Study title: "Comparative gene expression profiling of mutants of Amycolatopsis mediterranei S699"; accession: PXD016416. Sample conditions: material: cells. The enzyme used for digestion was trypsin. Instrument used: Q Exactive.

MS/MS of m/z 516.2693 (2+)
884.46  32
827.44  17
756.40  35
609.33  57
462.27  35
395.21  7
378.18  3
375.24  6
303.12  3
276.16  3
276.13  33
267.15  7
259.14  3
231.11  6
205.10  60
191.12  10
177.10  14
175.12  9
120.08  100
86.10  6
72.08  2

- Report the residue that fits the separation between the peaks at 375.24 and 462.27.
  The spacing comes out at 87.03. That corresponds to serine (S), residue mass 87.03.

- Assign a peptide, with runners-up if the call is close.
  - FGAFFSVTR | 0.99

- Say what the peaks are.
  y1: 175.12
y2: 276.16
y3: 375.24
y4: 462.27
y5: 609.33
y6: 756.40
y7: 827.44
y8: 884.46
b2: 205.10
b3: 276.13
y2-NH3: 259.14
a2: 177.10
V immonium: 72.08
F immonium: 120.08

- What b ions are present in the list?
  b2 and b3.

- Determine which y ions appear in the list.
  y1, y2, y3, y4, y5, y6, y7 and y8.